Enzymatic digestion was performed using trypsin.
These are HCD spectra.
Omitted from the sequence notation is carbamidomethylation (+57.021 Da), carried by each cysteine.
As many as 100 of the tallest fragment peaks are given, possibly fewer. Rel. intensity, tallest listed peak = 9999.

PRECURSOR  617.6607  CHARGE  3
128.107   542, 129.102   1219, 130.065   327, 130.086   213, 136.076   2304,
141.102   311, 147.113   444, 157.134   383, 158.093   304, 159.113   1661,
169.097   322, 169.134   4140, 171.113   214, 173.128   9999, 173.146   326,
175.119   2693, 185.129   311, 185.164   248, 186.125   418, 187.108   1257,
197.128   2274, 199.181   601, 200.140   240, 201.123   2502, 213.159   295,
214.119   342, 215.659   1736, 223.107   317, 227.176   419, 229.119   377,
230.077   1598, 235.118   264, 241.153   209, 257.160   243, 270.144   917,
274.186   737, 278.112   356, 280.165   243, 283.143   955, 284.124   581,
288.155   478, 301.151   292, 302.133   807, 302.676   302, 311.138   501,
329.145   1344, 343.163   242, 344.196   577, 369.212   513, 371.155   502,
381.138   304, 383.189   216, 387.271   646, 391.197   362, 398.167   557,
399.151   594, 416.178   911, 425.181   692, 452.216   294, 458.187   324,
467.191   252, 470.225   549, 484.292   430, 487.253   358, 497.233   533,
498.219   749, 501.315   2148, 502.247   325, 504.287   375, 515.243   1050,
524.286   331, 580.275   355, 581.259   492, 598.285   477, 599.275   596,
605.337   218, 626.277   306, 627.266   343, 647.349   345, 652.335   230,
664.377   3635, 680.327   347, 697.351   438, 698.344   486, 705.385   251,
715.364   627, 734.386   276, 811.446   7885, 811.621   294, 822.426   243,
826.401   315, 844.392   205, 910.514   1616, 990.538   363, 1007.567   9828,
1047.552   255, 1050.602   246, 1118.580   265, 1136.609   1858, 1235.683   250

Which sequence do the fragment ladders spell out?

Neutral precursor mass: 1849.960 Da, from m/z 617.6607 at charge 3+.

y-ion ladder, read starting at the C-terminus, from H2O plus a proton (19.018):
y1 175.119: +156.101 = R
y2 274.186: +99.067 = V
y3 387.271: +113.085 = L/I
y4 501.315: +114.044 = N
y5 664.377: +163.062 = Y
y6 811.446: +147.069 = F
y7 910.514: +99.068 = V
y8 1007.567: +97.053 = P
y9 1136.609: +129.042 = E
y10 1235.683: +99.074 = V
From the final y ion to the whole peptide (MH+): 615.28 = a stretch that the mass alone does not identify

The b-ion series, read from the N-terminus, with a start of 1.007 (one proton):
b2 201.123: +200.116 = possibly L/I + S, or T + V
b3 288.155: +87.032 = S
b5 502.247: +214.092 = possibly D + V
b7 715.364: +213.117 = possibly G + R, or N + V

Given the precursor mass, the b ion at 502.247 and the y ion at 1235.683 break bonds that are 114.04 apart: N

So far the sequence reads <gap 200.116>S<gap 214.092>NVEPVFYNLVR, with masses in place of the unread parts. L = Leu or Ile.

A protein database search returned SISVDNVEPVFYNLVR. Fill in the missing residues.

SI weighs 200.116, for the gap of 200.116.
VD weighs 214.095, for the gap of 214.092.
Its calculated mass is 1849.957 Da, and the precursor gives 1849.960.

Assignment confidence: 99%
Peak assignments:
immonium Y: 136.076
y1-NH3+: 158.093
int. SV-CO: 159.113
int. SV-H2O: 169.097
int. PV-CO: 169.134
a2+: 173.128
y1+: 175.119
int. LV-CO: 185.164
int. NV-CO: 186.125
int. SV: 187.108
int. PV: 197.128
b2+: 201.123
int. LV: 213.159
int. NV: 214.119
int. VE: 229.119
int. DN: 230.077
y2-NH3+: 257.160
b3-H2O+: 270.144
y2+: 274.186
int. YN: 278.112
int. FY-CO: 283.143
int. SVD-H2O: 284.124
b3+: 288.155
int. SVD: 302.133
int. FY: 311.138
int. VDN: 329.145
int. NVE: 343.163
int. PVF: 344.196
b4-H2O+: 369.212
y3+: 387.271
int. YNL: 391.197
int. SVDN: 416.178
int. FYN: 425.181
int. DNVE: 458.187
y4-NH3+: 484.292
y4+: 501.315
b5+: 502.247
y8++: 504.287
b6-H2O+: 598.285
y5-NH3+: 647.349
y5+: 664.377
b7-H2O+: 697.351
b7+: 715.364
int. PVFYNL: 734.386
y6+: 811.446
b8-H2O+: 826.401
y7+: 910.514
y8-NH3+: 990.538
y8+: 1007.567
y9+: 1136.609
y10+: 1235.683